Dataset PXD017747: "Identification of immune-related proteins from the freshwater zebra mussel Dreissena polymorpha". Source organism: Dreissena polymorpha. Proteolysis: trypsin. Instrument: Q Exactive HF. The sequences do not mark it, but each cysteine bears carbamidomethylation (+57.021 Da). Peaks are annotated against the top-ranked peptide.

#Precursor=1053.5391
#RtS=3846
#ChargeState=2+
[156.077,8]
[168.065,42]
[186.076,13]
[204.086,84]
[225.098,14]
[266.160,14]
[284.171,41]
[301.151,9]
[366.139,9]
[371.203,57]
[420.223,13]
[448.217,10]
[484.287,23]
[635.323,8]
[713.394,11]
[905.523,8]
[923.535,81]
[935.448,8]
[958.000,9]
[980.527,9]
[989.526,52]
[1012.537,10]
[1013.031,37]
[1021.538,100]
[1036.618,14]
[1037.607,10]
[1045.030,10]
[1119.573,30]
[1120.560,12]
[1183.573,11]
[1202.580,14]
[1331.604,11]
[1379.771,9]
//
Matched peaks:
284.17,y2
371.20,y3
484.29,y4
713.39,y7
923.54,y9
1036.62,y10
301.15,b3
448.22,b4
266.16,y2-H2O
905.52,y9-H2O
1379.77,y13-CH4SO
420.22,a4
1021.54,p-CH4SO(2+)
1045.03,p-NH3(2+)
Peptide call: KGDFNTM(+15.99)LM(+15.99)LPLGTALSHK 0.90
Elemental formula: C92H152N24O28S2
Theoretical neutral mass: 2105.0649 Da
Precursor mass error: -0.6 ppm
Share of listed intensity explained: 51%
Order not fixed by the main ion series: K1-D3, N5-M9, P11-L12, G13-A15, H18-K19